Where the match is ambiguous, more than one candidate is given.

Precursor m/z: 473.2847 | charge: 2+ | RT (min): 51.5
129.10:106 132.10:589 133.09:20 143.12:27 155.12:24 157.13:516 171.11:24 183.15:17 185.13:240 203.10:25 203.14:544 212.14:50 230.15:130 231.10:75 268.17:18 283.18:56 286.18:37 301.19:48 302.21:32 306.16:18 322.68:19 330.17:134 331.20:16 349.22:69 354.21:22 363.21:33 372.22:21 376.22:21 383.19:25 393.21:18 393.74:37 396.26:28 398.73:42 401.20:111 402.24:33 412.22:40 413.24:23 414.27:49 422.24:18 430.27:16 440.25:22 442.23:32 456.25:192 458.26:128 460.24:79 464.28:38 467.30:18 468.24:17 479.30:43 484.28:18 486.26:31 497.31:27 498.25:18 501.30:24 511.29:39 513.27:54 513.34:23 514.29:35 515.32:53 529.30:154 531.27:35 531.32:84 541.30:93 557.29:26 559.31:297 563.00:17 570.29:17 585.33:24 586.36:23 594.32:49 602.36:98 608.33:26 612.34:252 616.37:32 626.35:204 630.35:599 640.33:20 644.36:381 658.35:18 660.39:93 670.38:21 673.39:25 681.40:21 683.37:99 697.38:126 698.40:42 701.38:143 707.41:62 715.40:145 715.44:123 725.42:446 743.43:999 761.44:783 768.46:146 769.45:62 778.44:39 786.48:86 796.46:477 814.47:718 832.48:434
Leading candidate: LATKTEVAL
Probability: 99%
Also possible: none found
Calculated monoisotopic mass: 944.5542 Da | Error: +0.6 ppm | Explained intensity: 67% | Source protein: Microtubule-associated protein 4 (MAP4, P27816) | Protein positions: 266-274 | Stretches of unproven order: none
Ion assignments: y1+ = 132.10, y2+ = 203.14, y3+ = 302.21, y6+ = 660.39, y7+ = 761.44, y8+ = 832.48, b2+ = 185.13, b3+ = 286.18, b4+ = 414.27, b5+ = 515.32, b6+ = 644.36, b6++ = 322.68, b7+ = 743.43, b7++ = 372.22, b8+ = 814.47, y4-H2O+ = 413.24, y5-H2O+ = 514.29, b3-H2O+ = 268.17, b4-H2O+ = 396.26, b5-H2O+ = 497.31, b6-H2O+ = 626.35, b7-H2O+ = 725.42, b7-H2O++ = 363.21, b8-H2O+ = 796.46, b8-H2O++ = 398.73, a2+ = 157.13, a6+ = 616.37, a8+ = 786.48, precursor-H2O++ = 464.28, internal VA-CO = 143.12, internal VA = 171.11, internal TE-CO = 203.10, internal TK-H2O = 212.14, internal TK = 230.15, internal TE = 231.10, internal ATK-H2O = 283.18, internal ATK = 301.19, internal TEV = 330.17, internal TKT = 331.20, internal TEVA = 401.20, internal ATKT = 402.24, internal KTEV = 458.26, internal TKTE = 460.24

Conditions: The sample originates from Homo sapiens. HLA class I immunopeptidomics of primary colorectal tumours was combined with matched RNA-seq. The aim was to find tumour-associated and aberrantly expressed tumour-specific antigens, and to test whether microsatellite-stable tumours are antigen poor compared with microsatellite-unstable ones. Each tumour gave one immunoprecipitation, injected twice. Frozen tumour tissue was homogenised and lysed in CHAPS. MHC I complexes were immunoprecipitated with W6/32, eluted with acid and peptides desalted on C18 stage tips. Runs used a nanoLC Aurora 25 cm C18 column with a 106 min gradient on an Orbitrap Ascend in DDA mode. Sample conditions: material: primary tumor tissue (rectum); clinical group: rectum adenocarcinoma; extract: HLA class I peptides (W6/32 immunoprecipitation). Enzyme: none (no digestion step). The mass spectrometer used for acquisition was Orbitrap Ascend.